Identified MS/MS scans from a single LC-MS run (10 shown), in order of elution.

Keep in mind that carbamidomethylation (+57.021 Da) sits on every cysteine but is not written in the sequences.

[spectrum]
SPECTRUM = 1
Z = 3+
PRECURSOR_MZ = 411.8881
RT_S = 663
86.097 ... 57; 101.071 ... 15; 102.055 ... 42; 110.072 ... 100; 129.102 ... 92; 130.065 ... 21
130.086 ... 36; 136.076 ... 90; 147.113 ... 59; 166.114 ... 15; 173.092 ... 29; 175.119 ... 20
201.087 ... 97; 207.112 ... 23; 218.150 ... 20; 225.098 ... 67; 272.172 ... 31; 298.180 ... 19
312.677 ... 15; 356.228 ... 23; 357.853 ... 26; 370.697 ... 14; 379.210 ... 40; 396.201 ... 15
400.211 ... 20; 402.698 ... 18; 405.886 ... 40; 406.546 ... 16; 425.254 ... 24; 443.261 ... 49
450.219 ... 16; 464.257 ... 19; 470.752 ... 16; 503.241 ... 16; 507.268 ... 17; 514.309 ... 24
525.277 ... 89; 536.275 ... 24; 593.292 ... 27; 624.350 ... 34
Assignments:
mz,ion
101.071,immonium Q
102.055,immonium E
129.102,y1-H2O
130.086,y1-NH3
147.113,y1
218.150,y2
356.228,b3
396.201,y7++
405.886,parent-H2O+++
425.254,b4-H2O
443.261,b4
450.219,b8-H2O++
464.257,y4
593.292,y5
What it could be:
1. KQVSPTEM[Oxidation]VAK | almost certain, 99%
PTMs: oxidation on M8
Matched intensity: 34%
Precursor neutral mass: 1232.642 Da
Residues whose order the peaks leave open: K1-V3, P5-T6, M8-V9

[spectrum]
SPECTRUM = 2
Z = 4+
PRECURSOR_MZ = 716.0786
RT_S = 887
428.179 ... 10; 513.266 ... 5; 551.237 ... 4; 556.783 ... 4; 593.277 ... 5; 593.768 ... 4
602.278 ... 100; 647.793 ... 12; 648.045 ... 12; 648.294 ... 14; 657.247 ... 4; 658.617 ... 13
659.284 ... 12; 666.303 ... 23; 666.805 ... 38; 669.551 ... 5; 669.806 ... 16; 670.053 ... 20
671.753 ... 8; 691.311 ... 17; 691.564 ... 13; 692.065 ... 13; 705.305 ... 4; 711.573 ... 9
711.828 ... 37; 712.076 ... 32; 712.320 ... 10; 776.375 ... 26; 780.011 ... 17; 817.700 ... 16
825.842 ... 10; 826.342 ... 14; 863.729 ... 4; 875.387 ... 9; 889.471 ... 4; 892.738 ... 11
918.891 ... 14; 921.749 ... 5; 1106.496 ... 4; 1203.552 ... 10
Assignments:
mz,ion
513.266,b9++
556.783,b10++
647.793,y22++++
648.045,y22++++ isotope
648.294,y22++++ 2nd isotope
658.617,y17+++
669.551,y23++++
691.311,y24++++
691.564,y24++++ isotope
711.573,parent-H2O++++
711.828,parent-NH3++++
712.076,parent-NH3++++ isotope
780.011,y20+++
817.700,y21+++
825.842,y14++
826.342,y14++ isotope
875.387,y15++
918.891,y16++
What it could be:
1. VSSHLVQHHSVHSGERPYGCNECGK | highly likely, 90%
PTMs: only the fixed ones
Matched intensity: 43%
Precursor neutral mass: 2860.285 Da
Residues whose order the peaks leave open: V6-H8, H12-K25

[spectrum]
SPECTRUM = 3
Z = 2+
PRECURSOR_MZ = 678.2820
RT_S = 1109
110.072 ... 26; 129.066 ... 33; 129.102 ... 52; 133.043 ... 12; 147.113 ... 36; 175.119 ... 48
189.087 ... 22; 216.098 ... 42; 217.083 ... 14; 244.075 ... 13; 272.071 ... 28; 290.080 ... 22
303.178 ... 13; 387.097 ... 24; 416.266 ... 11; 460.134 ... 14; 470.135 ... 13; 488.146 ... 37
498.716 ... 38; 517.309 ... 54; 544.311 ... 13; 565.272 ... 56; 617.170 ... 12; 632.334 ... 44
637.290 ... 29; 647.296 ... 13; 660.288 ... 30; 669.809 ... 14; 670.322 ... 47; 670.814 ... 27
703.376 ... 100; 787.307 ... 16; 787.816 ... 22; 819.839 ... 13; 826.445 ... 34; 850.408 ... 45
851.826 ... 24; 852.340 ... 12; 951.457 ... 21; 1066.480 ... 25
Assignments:
mz,ion
133.043,immonium C(cam)
175.119,y1
189.087,int(DT-CO)
217.083,int(DT)
272.071,b2-H2O
290.080,b2
303.178,y2
387.097,b3-H2O
416.266,y3
488.146,b4-H2O
517.309,y4
632.334,y5
703.376,y6
850.408,y7
951.457,y8
1066.480,y9
What it could be:
1. ECDTM[Oxidation]ADTLQR | almost certain, 99%
PTMs: oxidation on M5
Matched intensity: 45%
Precursor neutral mass: 1354.549 Da
Residues whose order the peaks leave open: E1-C2

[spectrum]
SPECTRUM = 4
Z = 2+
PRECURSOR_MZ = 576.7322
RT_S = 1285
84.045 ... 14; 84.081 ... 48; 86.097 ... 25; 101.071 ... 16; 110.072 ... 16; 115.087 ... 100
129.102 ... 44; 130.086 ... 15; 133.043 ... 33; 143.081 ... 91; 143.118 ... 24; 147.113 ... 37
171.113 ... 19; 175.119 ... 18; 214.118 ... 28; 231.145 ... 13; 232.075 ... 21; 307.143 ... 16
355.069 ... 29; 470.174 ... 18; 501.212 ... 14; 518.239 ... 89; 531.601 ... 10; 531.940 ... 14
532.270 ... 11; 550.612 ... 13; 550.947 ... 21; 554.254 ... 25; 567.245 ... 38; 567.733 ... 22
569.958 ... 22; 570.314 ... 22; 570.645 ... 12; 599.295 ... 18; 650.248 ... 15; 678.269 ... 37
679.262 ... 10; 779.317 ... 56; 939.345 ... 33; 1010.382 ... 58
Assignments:
mz,ion
84.081,immonium K-NH3
115.087,a1
129.102,y1-H2O
130.086,y1-NH3
133.043,immonium C(cam)
143.081,b1
147.113,y1
214.118,b2
232.075,int(AC)
307.143,y2
470.174,y7++
501.212,y4-NH3
518.239,y4
678.269,y5
779.317,y6
939.345,y7
1010.382,y8
What it could be:
1. [Carbamyl]-VACTCPNCK | almost certain, 99%
PTMs: carbamylation on the N-terminus
Matched intensity: 63%
Precursor neutral mass: 1151.450 Da
Residues whose order the peaks leave open: P6-N7

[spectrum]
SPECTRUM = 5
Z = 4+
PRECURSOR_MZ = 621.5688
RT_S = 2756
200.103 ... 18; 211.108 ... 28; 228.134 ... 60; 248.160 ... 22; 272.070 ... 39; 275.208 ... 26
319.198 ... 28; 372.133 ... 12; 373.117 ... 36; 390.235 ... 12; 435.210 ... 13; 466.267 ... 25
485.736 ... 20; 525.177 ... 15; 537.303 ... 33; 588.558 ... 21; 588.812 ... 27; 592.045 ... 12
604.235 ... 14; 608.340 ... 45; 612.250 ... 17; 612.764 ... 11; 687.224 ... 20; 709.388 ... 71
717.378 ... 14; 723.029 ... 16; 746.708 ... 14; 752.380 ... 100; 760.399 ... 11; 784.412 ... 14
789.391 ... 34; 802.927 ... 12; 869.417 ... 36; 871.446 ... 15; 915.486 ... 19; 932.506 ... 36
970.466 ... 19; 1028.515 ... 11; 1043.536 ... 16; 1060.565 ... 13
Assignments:
mz,ion
211.108,b2-NH3
228.134,b2
275.208,y2
390.235,y3
752.380,y21+++
802.927,y15++
915.486,y8-NH3
932.506,y8
1028.515,y19++
1043.536,y9-NH3
1060.565,y9
What it could be:
1. VQAQENAHGLSSSLQSNELVDKK isolated at M+1 | highly likely, 90%
PTMs: none
Matched intensity: 33%
Precursor neutral mass: 2482.246 Da (M+1 peak)
Residues whose order the peaks leave open: V1-Q2, A3-Q4, E5-H8, G9-L14, S16-V20

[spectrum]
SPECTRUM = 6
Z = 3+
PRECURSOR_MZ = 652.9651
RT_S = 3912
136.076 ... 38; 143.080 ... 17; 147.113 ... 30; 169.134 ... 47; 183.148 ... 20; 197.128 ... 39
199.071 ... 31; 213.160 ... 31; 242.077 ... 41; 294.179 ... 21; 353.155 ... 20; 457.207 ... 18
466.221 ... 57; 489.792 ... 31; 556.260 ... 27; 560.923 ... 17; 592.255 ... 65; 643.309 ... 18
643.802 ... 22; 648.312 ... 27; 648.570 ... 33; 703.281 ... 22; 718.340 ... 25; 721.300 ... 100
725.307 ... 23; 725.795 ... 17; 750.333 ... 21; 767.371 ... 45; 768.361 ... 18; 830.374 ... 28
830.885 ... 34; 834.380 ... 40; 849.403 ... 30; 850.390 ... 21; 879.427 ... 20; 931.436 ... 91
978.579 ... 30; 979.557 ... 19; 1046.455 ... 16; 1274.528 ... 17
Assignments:
mz,ion
147.113,y1
242.077,b2-H2O
457.207,int(INND)
466.221,y8++
592.255,y5
703.281,y6-H2O
721.300,y6
834.380,y7
849.403,y15++
931.436,y8
What it could be:
1. [Carbamyl]-SEPVINNDNPLESNDEK | highly likely, 90%
PTMs: carbamylation on the N-terminus
Matched intensity: 39%
Precursor neutral mass: 1955.873 Da
Residues whose order the peaks leave open: S1-E2, P3-N9, S13-E16

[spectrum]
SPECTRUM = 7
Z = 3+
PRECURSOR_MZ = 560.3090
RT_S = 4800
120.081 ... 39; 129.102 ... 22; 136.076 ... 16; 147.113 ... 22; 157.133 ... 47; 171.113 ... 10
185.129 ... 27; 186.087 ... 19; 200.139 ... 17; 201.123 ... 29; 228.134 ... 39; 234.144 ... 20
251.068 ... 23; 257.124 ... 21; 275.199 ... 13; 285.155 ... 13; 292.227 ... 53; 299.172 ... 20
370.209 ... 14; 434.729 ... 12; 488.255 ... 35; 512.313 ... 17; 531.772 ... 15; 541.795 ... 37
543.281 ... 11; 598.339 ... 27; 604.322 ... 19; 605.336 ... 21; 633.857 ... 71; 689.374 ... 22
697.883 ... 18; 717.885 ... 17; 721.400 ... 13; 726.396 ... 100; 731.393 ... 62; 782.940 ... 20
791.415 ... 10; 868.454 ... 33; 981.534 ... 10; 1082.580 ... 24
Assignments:
mz,ion
129.102,y1-H2O
147.113,y1
157.133,int(AI-CO)
171.113,int(LG)
185.129,int(AI)
186.087,int(GQ)
200.139,a2
201.123,y4-NH3++
228.134,b2
234.144,y2
257.124,int(GQA)
285.155,b3
299.172,int(LGQ)
370.209,int(LGQA)
434.729,y8++
541.795,y10++
598.339,y11++
633.857,y12++
689.374,y13-NH3++
697.883,y13++
717.885,y14-NH3++
726.396,y14++
731.393,y7
782.940,y15++
868.454,y8
981.534,y9
1082.580,y10
What it could be:
1. [Carbamyl]-ALGQAITLHPESAISK | almost certain, 99%
PTMs: carbamylation on the N-terminus
Matched intensity: 73%
Precursor neutral mass: 1677.905 Da
Residues whose order the peaks leave open: P10-I14

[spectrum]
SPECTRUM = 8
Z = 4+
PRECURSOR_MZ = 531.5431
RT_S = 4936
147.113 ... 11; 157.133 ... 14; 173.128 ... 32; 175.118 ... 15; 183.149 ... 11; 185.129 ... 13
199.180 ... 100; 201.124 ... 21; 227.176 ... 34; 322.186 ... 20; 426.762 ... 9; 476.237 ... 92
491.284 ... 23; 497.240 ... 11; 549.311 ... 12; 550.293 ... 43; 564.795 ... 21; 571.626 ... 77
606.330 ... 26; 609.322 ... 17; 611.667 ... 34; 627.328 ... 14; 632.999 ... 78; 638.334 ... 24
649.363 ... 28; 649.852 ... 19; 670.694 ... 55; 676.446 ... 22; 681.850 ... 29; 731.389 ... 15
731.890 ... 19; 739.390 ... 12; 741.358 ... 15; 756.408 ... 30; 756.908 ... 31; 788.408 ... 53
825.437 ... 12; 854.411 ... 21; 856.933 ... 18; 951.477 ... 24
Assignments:
mz,ion
157.133,int(LA-CO)
173.128,int(LS-CO)
175.118,y1
185.129,int(LA)
199.180,a2
201.124,int(LS)
227.176,b2
322.186,int(ALH)
426.762,y7++
491.284,y8++
564.795,y9++
571.626,y14+++
609.322,y15+++
632.999,y16+++
638.334,y10++
649.852,y11-CH4SO++
670.694,y17+++
681.850,y11++
731.389,y12++
731.890,y12++ isotope
756.408,y13-CH4SO++
756.908,y13-CH4SO++ isotope
788.408,y13++
856.933,y14++
What it could be:
1. LLALHNVSFM[Oxidation]ELLSAHRR | almost certain, 99%
PTMs: oxidation on M10
Matched intensity: 66%
Precursor neutral mass: 2122.143 Da
Residues whose order the peaks leave open: L12-R17

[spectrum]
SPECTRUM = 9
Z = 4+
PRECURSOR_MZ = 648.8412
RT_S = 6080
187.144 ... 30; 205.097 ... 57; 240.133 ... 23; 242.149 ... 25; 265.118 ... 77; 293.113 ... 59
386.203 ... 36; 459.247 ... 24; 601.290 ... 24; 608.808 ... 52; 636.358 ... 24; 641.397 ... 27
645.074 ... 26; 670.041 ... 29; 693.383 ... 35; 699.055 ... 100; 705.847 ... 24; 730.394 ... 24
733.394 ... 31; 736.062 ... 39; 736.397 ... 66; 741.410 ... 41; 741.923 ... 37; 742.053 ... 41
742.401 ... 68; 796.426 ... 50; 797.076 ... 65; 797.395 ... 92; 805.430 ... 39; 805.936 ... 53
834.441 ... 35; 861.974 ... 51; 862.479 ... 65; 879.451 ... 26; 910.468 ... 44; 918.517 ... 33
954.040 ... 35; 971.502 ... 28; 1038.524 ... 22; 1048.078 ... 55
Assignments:
mz,ion
205.097,b2
636.358,y16+++
670.041,y17+++
699.055,y18+++
733.394,y6
741.410,y12++
742.053,y19+++
796.426,y20+++
805.430,y13++
805.936,y13++ isotope
834.441,y7
861.974,y14++
862.479,y14++ isotope
879.451,b15++
918.517,y15++
954.040,y16++
971.502,y8
1048.078,y18++
What it could be:
1. GFYESTALIQHFIIHTGERPFK isolated at M+1 | highly likely, 90%
PTMs: none
Matched intensity: 46%
Precursor neutral mass: 2591.336 Da (M+1 peak)
Residues whose order the peaks leave open: G1-F2, H11-I14, G17-K22

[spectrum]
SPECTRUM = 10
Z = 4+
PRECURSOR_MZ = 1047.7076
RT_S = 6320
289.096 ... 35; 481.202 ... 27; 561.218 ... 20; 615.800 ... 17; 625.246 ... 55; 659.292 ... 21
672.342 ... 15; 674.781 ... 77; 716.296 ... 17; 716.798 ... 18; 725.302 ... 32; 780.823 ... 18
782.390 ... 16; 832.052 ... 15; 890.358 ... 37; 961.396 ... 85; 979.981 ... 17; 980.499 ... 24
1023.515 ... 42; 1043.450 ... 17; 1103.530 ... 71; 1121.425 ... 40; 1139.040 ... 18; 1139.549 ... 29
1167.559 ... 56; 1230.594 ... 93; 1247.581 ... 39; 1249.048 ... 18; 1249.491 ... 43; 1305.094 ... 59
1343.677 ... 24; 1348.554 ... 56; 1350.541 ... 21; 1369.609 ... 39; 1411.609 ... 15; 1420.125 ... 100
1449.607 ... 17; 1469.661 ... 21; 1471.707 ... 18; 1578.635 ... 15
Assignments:
mz,ion
289.096,int(CQ)
481.202,b9++
561.218,b10++
615.800,y11++
625.246,b11++
659.292,b6
672.342,y12++
674.781,b12++
716.296,b13-H2O++
716.798,b13-NH3++
725.302,b13++
780.823,b14-H2O++
782.390,y7
832.052,y22+++
890.358,b8
961.396,b9
979.981,y17++
1023.515,y18++
1103.530,y19++
1121.425,b10
1139.040,y20++
1139.549,y20++ isotope
1167.559,y21++
1230.594,y11
1247.581,y22++
1249.491,b11
1305.094,y23++
1343.677,y12
1348.554,b12
1369.609,y24++
1411.609,y25-NH3++
1420.125,y25++
1449.607,b13
1469.661,y26++
1578.635,b14
What it could be:
1. RVGCGECAACQVTEDCGACSTCLLQLPHDVASGLFCK isolated at M+1 | highly likely, 90%
PTMs: only the fixed ones
Matched intensity: 93%
Precursor neutral mass: 4186.801 Da (M+1 peak)
Residues whose order the peaks leave open: R1-E6, C7-A8, T21-Q25, P27-V30, A31-K37

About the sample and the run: This sample is of Homo sapiens origin. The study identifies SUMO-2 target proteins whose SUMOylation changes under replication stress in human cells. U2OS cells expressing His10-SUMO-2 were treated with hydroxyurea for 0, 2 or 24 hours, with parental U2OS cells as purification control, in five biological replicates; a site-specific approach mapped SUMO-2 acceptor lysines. Sample details: strain: U2OS; treatment: hydroxyurea; time: 2 h; extract: His10-SUMO-2 conjugate purification (denaturing). Cleavage enzyme: trypsin. Fragment ions were generated by HCD.